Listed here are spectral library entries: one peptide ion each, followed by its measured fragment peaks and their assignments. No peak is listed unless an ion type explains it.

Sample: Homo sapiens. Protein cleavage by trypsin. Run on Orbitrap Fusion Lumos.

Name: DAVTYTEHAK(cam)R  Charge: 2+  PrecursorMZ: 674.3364
110.0710 33 imm(H)
136.0755 18 imm(Y)
159.0761 102 a2
175.1185 190 y1
183.1125 32 internal VT-H2O
187.0710 441 b2
201.1229 74 internal VT
237.1226 61 internal TY-CO
258.1443 50 a3
265.1179 41 internal TY
286.1390 278 b3
360.2340 71 y2
369.1752 226 b4-H2O
387.1865 222 b4
394.2194 14 internal HAK(cam)
399.7140 77 y6^2
431.2711 159 y3
481.2444 250 y7^2
522.7615 65 y8-H2O^2
531.7686 632 y8^2
568.3301 323 y4
572.2972 19 y9-H2O^2
581.3026 232 y9^2
607.8141 18 y10-H2O^2
616.8220 139 y10^2
633.2866 34 b6-H2O
651.2958 19 b6
665.3348 123 precursor-H2O^2
697.3724 277 y5
798.4199 748 y6
889.4050 32 a8
917.3954 48 b8
943.4733 32 y7-H2O
944.4614 15 y7-NH3
961.4824 623 y7
988.4324 49 b9
1044.5162 63 y8-H2O
1062.5308 999 y8
1161.5974 86 y9
1173.5464 34 b10
How sure: 0.90

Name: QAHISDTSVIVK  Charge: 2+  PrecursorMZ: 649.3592
110.0713 144 imm(H)
129.1023 130 y1-H2O
130.0863 90 y1-NH3
147.1128 299 y1
172.1080 53 a2
182.0924 130 b2-H2O
200.1029 38 b2
209.1032 43 internal AH
223.1552 102 internal HI-CO
228.1704 47 y2-H2O
246.1810 367 y2
251.1501 119 internal HI
319.1510 123 b3-H2O
320.1350 240 b3-NH3
337.1616 324 b3
359.2650 141 y3
411.6901 48 b8-H2O^2
432.2352 48 b4-H2O
433.2183 108 b4-NH3
450.2460 78 b4
461.2244 77 b9-H2O^2
520.2503 35 b5-NH3
549.8112 575 y10^2
585.3311 55 y11^2
635.2794 44 b6-NH3
640.3539 624 precursor-H2O^2
640.8500 999 precursor-NH3^2
646.4135 115 y6
761.4404 78 y7
822.3743 116 b8-H2O
840.3846 87 b8
848.4723 698 y8
921.4419 253 b9-H2O
939.4532 186 b9
961.5563 366 y9
1034.5266 129 b10-H2O
1035.5177 154 b10-NH3
1052.5372 137 b10
1098.6152 187 y10
1133.5959 48 b11-H2O
1134.5890 48 b11-NH3
1151.6056 35 b11
How sure: 0.99

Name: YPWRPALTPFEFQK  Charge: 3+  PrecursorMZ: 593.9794
120.0807 348 imm(F)
129.1021 185 y1-H2O
136.0756 999 imm(Y)
147.1127 174 y1
159.0917 132 imm(W)
217.1332 83 internal PF-CO
233.1283 121 a2
245.1275 95 internal PF
258.1444 73 y2-NH3
261.1239 81 b2
275.1705 66 y2
374.1691 112 internal PFE
386.1996 68 b6^2
398.2046 528 y6^2
422.2386 157 y3
442.7414 130 b7^2
448.7303 92 y7^2
493.2690 126 b8^2
539.6238 214 y13^3
551.2823 143 y4
649.2964 86 internal PFEFQ
698.3503 219 y5
721.4139 162 internal PWRPAL
760.4055 411 y12^2
771.3907 108 b6
795.4025 987 y6
808.9323 570 y13^2
856.4781 72 a7
884.4758 250 b7
896.4515 107 y7
957.5314 69 a8
967.5133 72 b8-H2O
985.5247 206 b8
How sure: 0.99